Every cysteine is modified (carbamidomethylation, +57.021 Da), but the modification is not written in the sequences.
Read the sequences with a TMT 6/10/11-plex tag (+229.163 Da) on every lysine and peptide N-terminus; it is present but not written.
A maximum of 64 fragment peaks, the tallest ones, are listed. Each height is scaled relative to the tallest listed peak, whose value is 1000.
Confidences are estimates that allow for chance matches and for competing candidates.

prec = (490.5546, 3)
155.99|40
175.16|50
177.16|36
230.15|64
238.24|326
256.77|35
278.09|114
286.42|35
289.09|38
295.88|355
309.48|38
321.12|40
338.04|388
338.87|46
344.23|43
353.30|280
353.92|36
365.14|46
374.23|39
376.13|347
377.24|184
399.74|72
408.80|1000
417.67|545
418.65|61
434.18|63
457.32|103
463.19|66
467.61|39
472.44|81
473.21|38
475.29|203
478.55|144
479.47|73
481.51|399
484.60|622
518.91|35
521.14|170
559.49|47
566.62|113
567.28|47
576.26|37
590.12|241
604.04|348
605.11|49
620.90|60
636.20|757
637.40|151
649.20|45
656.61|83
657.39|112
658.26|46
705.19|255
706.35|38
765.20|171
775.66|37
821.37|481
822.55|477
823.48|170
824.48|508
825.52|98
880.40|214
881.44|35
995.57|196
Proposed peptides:
  FGSDEDDHYR - 99%
Mods: only the fixed ones
Precursor mass error: -0.1 ppm
Bond coverage: 8 of 9
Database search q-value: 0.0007
Measured neutral mass: 1468.642 Da
Marked peaks:
175.16,y1
338.04,y2
238.24,y3²⁺
590.12,y4
295.88,y4²⁺
705.19,y5
353.30,y5²⁺
417.67,y6²⁺
434.18,b2
521.14,b3
636.20,b4
765.20,b5
880.40,b6
566.62,b8²⁺
321.12,y2-NH3
475.29,y3 or y7²⁺
484.60,prec-H2O³⁺
706.35,y5 M+1
881.44,b6 M+1

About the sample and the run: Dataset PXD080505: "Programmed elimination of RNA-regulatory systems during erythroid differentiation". Species in the dataset: Homo sapiens and Mus musculus. Recorded for this sample: material: sorted blood reticulocytes; method: TMT multiplexed, SPS-MS3 with FAIMS; fraction: BPRP fraction 06. Protease for the digest: trypsin. Dissociation method: CID. Fragment masses are of low resolution, good to about 0.5 m/z.